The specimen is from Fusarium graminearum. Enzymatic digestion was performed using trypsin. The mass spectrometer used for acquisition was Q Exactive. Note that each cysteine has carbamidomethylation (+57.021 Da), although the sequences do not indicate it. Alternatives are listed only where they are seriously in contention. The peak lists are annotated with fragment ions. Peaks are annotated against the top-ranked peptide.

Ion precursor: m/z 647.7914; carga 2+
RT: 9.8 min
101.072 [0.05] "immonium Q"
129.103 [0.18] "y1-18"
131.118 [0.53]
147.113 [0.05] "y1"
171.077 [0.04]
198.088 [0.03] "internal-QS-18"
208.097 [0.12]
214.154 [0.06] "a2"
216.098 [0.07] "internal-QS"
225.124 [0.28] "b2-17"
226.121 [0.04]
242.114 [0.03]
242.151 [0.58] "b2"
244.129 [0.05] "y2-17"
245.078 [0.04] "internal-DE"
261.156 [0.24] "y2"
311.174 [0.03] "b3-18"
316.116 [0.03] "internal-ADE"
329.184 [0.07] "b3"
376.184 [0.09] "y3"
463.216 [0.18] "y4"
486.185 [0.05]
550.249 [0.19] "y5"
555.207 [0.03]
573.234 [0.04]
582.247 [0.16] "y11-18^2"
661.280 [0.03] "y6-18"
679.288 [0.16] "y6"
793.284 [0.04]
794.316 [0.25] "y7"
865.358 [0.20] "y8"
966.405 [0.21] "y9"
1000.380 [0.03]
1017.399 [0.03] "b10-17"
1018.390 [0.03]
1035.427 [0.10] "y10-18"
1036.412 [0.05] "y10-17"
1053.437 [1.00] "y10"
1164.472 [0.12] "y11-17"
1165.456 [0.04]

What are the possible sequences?
IQSTADESSDNK
Confidence in the match: 0.99

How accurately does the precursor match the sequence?
Calc. m/z 647.7915, error -0.2 ppm.